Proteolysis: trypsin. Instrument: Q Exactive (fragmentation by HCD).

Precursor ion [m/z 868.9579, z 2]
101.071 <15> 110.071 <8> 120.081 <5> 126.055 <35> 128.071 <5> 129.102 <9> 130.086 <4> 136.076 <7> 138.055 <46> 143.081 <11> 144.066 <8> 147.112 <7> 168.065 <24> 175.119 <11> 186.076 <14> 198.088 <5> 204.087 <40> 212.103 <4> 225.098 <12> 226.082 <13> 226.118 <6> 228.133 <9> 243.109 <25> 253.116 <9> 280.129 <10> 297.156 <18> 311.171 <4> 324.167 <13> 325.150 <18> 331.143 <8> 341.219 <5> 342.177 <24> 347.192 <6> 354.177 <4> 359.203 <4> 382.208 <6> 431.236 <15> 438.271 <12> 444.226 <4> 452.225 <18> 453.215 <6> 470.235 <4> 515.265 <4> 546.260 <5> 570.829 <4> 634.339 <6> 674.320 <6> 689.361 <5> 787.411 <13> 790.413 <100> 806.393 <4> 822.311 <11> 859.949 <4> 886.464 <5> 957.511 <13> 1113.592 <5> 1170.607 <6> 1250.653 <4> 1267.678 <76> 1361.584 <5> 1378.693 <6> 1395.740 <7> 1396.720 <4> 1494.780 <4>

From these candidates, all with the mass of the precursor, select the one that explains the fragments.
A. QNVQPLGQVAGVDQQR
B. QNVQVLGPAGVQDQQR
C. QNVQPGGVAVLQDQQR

C fits best.

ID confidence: 0.99
Peak assignments: a1+ (101.07) | y1+ (175.12) | internal PGG (212.10) | b2-H2O+ (225.10) | b2-NH3+ (226.08) | internal QP (226.12) | internal VQ (228.13) | b2+ (243.11) | internal PGGV (311.17) | b3-H2O+ (324.17) | b3-NH3+ (325.15) | internal VLQ (341.22) | b3+ (342.18) | internal VQPG (382.21) | y3+ (431.24) | b4-H2O+ (452.23) | b4-NH3+ (453.22) | b4+ (470.24) | y4+ (546.26) | y12++ (634.34) | y5+ (674.32) | y13-H2O++ (689.36) | y6+ (787.41) | p-H2O++ (859.95) | y7+ (886.46) | y8+ (957.51) | y10+ (1113.59) | y11+ (1170.61) | y12-NH3+ (1250.65) | y12+ (1267.68) | y13-NH3+ (1378.69) | y13+ (1395.74) | y14+ (1494.78)